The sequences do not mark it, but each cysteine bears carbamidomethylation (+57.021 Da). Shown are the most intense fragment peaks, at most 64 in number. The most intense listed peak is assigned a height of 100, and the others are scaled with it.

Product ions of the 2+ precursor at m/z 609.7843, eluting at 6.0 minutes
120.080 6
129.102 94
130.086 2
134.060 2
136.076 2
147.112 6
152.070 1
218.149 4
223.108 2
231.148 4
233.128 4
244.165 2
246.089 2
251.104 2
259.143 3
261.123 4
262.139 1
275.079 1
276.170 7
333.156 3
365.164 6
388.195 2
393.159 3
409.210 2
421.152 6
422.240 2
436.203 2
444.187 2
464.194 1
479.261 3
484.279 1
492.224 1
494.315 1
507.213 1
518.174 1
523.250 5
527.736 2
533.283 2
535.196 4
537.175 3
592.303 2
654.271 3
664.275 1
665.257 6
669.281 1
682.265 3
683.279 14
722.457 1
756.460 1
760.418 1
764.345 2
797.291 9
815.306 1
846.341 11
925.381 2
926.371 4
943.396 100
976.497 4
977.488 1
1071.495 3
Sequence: FKPYCNFDK - 99%
Formula: C57H79N13O15S
Bond coverage: 8 of 8
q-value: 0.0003
Fragment matches:
120.080 → immonium F
129.102 → y1-H2O
130.086 → y1-NH3
136.076 → immonium Y
147.112 → y1
233.128 → internal PY-CO
259.143 → b2-NH3
261.123 → internal PY
262.139 → y2
275.079 → internal CN
276.170 → b2
409.210 → y3
421.152 → internal PYC
523.250 → y4
535.196 → internal PYCN
537.175 → internal CNFD
682.265 → internal PYCNF
683.279 → y5
797.291 → internal PYCNFD
846.341 → y6
925.381 → y7-H2O
926.371 → y7-NH3
943.396 → y7
1071.495 → y8

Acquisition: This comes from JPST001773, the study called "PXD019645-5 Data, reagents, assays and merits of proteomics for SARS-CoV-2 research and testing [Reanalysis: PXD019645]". Proteins were digested with trypsin. The experiment used Orbitrap Fusion Lumos as its mass spectrometer.